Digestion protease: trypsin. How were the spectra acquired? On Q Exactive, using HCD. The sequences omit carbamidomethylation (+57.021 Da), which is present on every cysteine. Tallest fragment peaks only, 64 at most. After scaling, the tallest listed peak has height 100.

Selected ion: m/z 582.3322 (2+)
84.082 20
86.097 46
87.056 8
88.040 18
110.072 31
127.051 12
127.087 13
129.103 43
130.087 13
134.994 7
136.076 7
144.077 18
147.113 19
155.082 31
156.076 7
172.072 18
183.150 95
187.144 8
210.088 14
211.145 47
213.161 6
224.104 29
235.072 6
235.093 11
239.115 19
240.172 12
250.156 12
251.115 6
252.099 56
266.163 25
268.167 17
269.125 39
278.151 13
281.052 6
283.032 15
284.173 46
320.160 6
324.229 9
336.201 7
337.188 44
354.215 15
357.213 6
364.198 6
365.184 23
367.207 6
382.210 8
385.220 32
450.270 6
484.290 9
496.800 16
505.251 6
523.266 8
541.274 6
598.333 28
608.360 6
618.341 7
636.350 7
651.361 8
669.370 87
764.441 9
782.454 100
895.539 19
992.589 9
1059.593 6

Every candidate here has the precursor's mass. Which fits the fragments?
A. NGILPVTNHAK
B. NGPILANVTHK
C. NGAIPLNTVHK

Option B: NGPILANVTHK.

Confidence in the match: 99%
Fragment matches: {"imm(K-17)": 84.082, "imm(L/I)": 86.097, "a1": 87.056, "imm(H)": 110.072, "internal-GP-28": 127.087, "y1-18": 129.103, "y1-17": 130.087, "a2": 144.077, "y1": 147.113, "internal-GP": 155.082, "b2": 172.072, "internal-PI-28": 183.150, "internal-PI": 211.145, "internal-TH": 239.115, "b3-18": 251.115, "b3-17": 252.099, "y2-18": 266.163, "internal-GPI": 268.167, "b3": 269.125, "y2": 284.173, "internal-PIL": 324.229, "a4": 354.215, "b4-18": 364.198, "b4-17": 365.184, "y3-18": 367.207, "b4": 382.210, "y3": 385.220, "y4": 484.290, "y9^2": 496.800, "y5": 598.333, "y6-18": 651.361, "y6": 669.370, "y7-18": 764.441, "y7": 782.454, "y8": 895.539, "y9": 992.589}